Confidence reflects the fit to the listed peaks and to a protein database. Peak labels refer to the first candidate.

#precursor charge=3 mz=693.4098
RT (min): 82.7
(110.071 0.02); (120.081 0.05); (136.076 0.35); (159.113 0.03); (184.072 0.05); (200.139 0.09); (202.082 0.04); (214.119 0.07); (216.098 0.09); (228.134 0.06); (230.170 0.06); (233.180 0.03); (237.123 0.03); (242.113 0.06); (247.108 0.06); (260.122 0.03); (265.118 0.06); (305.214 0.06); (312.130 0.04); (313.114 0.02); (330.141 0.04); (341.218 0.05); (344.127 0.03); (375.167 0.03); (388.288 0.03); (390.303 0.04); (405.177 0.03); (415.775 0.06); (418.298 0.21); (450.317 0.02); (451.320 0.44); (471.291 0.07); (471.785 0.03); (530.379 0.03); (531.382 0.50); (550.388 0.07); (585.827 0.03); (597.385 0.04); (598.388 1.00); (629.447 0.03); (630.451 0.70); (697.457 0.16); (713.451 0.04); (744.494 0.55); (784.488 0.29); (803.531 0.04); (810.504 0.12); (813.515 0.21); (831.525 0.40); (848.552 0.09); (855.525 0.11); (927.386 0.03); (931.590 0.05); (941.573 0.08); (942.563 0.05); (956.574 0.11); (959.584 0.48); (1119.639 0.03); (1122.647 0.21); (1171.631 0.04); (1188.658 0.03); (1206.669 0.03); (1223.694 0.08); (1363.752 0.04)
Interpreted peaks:
m/z 120.081: immonium F
m/z 136.076: immonium Y
m/z 184.072: int NS-H2O
m/z 202.082: int NS
m/z 214.119: int VN
m/z 216.098: int SQ
m/z 237.123: int YT-CO
m/z 242.113: int TAS-H2O
m/z 247.108: int YT-H2O
m/z 260.122: int TAS
m/z 265.118: int YT
m/z 305.214: tag ion
m/z 312.130: int NSQ-H2O
m/z 330.141: int NSQ
m/z 390.303: a1
m/z 418.298: b1
m/z 451.320: y1
m/z 531.382: b2
m/z 598.388: y2
m/z 630.451: b3
m/z 697.457: y3
m/z 744.494: b4
m/z 784.488: y4
m/z 803.531: a5
m/z 813.515: b5-H2O
m/z 831.525: b5
m/z 855.525: y5
m/z 931.590: a6
m/z 941.573: b6-H2O
m/z 942.563: b6-NH3
m/z 956.574: y6
m/z 959.584: b6
m/z 1119.639: y7
m/z 1122.647: b7
m/z 1206.669: b8-NH3
m/z 1223.694: b8
m/z 1363.752: b10-H2O
First choice: (+304.21)-ILVNSQYTASVFK(+304.21) (confidence 0.99)
Modifications: a TMTpro tag on the N-terminus and a TMTpro tag on K13
Formula: C84[13C]14H158N18[15N]4O26
Explained intensity: 85%
Backbone bonds with an ion: 12 of 12
Organism: Rattus norvegicus
Residues whose order the peaks leave open: none

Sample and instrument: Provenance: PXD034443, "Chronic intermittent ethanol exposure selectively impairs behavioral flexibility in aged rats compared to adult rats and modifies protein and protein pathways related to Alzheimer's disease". Sample organism: Rattus norvegicus. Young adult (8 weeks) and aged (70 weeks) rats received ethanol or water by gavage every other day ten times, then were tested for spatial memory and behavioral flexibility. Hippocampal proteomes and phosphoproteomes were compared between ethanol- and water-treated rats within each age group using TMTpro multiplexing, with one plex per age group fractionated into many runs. Sample conditions: material: hippocampus; time: young adult (8 weeks old at start); tmt mix: ethanol gavage and water gavage rats; fraction: 21. Protease: trypsin. The experiment used Q Exactive HF as its mass spectrometer.